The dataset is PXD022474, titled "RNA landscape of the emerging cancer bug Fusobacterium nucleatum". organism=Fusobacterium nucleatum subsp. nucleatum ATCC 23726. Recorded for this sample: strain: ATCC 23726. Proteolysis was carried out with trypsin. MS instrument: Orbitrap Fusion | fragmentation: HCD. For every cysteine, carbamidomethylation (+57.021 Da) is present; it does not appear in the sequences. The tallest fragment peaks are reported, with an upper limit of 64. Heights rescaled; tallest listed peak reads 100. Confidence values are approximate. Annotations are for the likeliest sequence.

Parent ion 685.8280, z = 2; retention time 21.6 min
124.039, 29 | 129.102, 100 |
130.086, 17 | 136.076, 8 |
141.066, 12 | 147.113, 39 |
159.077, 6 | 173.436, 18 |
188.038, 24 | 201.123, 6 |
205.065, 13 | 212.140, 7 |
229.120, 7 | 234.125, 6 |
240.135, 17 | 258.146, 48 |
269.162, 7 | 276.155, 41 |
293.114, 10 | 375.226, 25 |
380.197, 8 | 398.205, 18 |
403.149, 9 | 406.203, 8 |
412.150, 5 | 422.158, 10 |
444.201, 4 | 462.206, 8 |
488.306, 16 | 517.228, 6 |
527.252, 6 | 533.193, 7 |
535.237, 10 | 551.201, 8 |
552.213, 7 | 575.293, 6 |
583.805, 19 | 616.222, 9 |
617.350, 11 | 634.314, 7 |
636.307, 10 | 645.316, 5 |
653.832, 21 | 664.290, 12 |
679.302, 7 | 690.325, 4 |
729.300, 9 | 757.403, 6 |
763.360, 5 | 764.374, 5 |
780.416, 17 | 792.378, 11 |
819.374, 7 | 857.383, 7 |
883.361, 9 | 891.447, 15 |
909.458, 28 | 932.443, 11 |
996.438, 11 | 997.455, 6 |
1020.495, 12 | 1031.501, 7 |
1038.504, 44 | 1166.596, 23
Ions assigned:
mz,ion
129.102,y1-H2O
130.086,y1-NH3
136.076,Imm-Y
141.066,b2-CH4SO
147.113,y1
201.123,internal-VE-CO
205.065,b2
229.120,internal-VE
258.146,y2-H2O
269.162,b3-CH4SO
276.155,y2
293.114,internal-EY
375.226,y3
398.205,b4-CH4SO
422.158,internal-EEY
462.206,b4
488.306,y4
535.237,internal-EYEL
551.201,internal-EEYE
575.293,y9-NH3²⁺
583.805,y9²⁺
617.350,y5
653.832,prec-CH4SO²⁺
780.416,y6
883.361,b7
891.447,y7-H2O
909.458,y7
932.443,b8-CH4SO
996.438,b8
1020.495,y8-H2O
1031.501,b9-CH4SO
1038.504,y8
1166.596,y9
Peptide call: GM(ox)KEEYELVEK - 0.99
Chemical formula: C59H95N13O22S
Cleavages seen: 9 of 10
Protein match: L-serine ammonia-lyase (sdaA, D5RCJ4)
Taxon: Fusobacterium nucleatum
Neutral mass: 1369.641 Da